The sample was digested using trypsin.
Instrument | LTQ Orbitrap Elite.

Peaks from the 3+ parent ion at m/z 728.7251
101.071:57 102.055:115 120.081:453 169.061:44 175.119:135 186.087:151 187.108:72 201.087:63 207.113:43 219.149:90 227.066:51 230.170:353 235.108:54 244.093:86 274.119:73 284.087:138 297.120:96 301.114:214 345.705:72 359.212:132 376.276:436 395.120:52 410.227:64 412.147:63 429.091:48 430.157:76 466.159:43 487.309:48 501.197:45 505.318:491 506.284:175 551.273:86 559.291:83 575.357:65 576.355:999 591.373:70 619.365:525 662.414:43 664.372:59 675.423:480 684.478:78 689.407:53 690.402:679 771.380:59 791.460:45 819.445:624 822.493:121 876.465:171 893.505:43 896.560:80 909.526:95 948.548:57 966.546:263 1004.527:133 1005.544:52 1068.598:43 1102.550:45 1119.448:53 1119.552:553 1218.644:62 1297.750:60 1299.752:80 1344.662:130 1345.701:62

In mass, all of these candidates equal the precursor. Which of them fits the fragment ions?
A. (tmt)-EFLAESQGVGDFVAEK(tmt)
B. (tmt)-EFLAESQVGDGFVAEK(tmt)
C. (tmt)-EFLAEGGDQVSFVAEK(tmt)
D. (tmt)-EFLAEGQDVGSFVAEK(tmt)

Select D ((tmt)-EFLAEGQDVGSFVAEK(tmt)).

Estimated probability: 99%
Marked peaks:
y1	376.276
y2	505.318
y3	576.355
y4	675.423
y5	822.493
y6	909.526
y7	966.546
b1	359.212
b2	506.284
b3	619.365
b4	690.402
b5	819.445
b6	876.465
b7	1004.527
b8	1119.552
y2-H2O	487.309
b11-H2O	1344.662
a3	591.373
internal GQ	186.087
internal AE	201.087
internal SF-CO	207.113
internal SF	235.108
internal QD	244.093
internal GQD	301.114
internal EGQD	430.157
immonium Q	101.071
immonium E	102.055
immonium F	120.081
intact tag	230.170